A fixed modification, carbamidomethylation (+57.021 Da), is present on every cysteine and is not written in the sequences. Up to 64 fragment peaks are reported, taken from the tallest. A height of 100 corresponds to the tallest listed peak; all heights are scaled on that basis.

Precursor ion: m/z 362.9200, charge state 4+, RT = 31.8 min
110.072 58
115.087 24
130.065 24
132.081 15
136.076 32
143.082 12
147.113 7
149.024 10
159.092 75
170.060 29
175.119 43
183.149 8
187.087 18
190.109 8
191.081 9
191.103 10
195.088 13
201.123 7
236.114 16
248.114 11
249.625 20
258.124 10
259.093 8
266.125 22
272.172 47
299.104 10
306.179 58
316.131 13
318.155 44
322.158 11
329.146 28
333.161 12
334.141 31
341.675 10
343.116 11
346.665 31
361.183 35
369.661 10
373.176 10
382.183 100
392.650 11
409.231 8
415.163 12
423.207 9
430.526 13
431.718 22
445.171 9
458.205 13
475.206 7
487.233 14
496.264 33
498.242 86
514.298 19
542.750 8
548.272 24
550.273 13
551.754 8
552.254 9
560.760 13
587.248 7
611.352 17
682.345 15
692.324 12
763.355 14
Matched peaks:
mz,ion
110.072,H immonium
115.087,a2+
143.082,b2+
159.092,W immonium
175.119,y1+
195.088,GH internal
249.625,y4++
258.124,AW internal
259.093,EE internal
266.125,AGH internal
316.131,WE internal
318.155,y5++
346.665,y6++
361.183,y3+
373.176,y7-H2O++
382.183,y7++
423.207,y8-NH3++
431.718,y8++
445.171,WEE internal
458.205,b4+
487.233,y9-H2O++
498.242,y4+
551.754,y10-H2O++
552.254,y10-H2O++ isotope
560.760,y10++
587.248,b5+
692.324,y6+
763.355,y7+
Best hit: AAWEEVAGHHADR
Chance of being right: 90%
Modified residues: none
Mass error: -5.8 ppm
Intensity explained: 55%
Protein match: La-related protein 4B (LARP4B, Q92615)
Protein positions: 81-93
Taxon: Homo sapiens
Precursor neutral mass: 1447.651 Da
Residues whose order the peaks leave open: A11-D12

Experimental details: The sample material stems from Homo sapiens. Fragmentation type: HCD.